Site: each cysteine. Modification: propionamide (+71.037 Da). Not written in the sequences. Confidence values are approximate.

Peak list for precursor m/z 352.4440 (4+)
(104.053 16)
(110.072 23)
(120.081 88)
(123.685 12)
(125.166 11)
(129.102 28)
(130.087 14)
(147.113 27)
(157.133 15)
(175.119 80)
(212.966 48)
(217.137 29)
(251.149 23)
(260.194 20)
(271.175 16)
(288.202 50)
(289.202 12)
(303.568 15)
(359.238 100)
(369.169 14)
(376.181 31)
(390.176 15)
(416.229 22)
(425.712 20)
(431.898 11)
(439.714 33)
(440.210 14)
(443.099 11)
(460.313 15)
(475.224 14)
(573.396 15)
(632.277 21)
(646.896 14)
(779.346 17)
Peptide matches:
1. IDEHHFVAVALR - 99%
Calculated monoisotopic mass: 1405.7466 Da | Precursor mass error: +0.2 ppm | Bonds covered: 8 of 11 | Neutral mass: 1405.747 Da | Stretches of unproven order: D2-H5
Fragment annotation:
| m/z | ion |
|---|---|
| 110.072 | imm(H) |
| 120.081 | imm(F) |
| 175.119 | y1 |
| 271.175 | y2-17 |
| 288.202 | y2 |
| 359.238 | y3 |
| 390.176 | b6^2+ |
| 431.898 | y11^3+ |
| 439.714 | b7^2+ |
| 475.224 | b8^2+ |
| 632.277 | b5 |
| 779.346 | b6 |

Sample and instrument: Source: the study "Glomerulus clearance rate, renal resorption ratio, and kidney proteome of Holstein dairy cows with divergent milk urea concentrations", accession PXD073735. Organism: Bos taurus. The sample: strain: German Holstein; material: kidney cortex and medulla; medium: total mixed ration, 15% crude protein. Digestion protease: trypsin. For these measurements the instrument was Q Exactive HF.